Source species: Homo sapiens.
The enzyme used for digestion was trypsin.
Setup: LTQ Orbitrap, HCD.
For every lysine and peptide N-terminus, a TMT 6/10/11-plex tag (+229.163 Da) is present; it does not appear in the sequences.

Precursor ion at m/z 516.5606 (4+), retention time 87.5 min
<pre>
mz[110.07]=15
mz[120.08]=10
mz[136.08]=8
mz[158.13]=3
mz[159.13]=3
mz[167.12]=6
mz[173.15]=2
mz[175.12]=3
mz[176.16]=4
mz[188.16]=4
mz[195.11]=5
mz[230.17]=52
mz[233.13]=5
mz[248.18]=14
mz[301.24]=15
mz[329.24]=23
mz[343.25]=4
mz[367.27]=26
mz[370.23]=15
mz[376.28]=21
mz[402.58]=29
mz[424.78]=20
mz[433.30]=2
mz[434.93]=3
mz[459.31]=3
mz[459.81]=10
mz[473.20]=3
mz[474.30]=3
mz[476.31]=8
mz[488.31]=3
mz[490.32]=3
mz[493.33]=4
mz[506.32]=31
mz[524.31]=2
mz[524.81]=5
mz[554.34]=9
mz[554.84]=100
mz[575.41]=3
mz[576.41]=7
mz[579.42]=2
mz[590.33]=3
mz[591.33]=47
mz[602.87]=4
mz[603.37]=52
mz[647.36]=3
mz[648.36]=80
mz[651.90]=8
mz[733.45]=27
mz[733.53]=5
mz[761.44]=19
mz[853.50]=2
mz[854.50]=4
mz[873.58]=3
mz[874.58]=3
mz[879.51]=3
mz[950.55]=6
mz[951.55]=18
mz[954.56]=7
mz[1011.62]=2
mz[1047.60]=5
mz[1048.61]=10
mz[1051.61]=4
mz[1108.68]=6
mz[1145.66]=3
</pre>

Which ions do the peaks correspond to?
- 120.08: imm. F
- 136.08: imm. Y
- 167.12: PP-CO internal
- 195.11: PP internal
- 230.17: tag ion
- 301.24: a1
- 329.24: b1
- 367.27: y2 2+
- 370.23: y5 3+
- 376.28: y1
- 402.58: y6 3+
- 424.78: y3 2+
- 434.93: y7 3+
- 473.20: PPYD internal
- 476.31: b2
- 506.32: y4 2+
- 554.84: y5 2+
- 591.33: b3
- 603.37: y6 2+
- 648.36: b4
- 651.90: y7 2+
- 733.45: a5
- 733.53: y2
- 761.44: b5
- 1011.62: y4
- 1108.68: y5

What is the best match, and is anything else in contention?
  VFDGIPPPYDKK | very strong, 99%

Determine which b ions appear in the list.
b1, b2, b3, b4 and b5.

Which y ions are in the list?
y1, y2, y3, y4, y5, y6 and y7.

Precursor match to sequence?
m/z calculated: 516.5591. Resulting error: +3.0 ppm.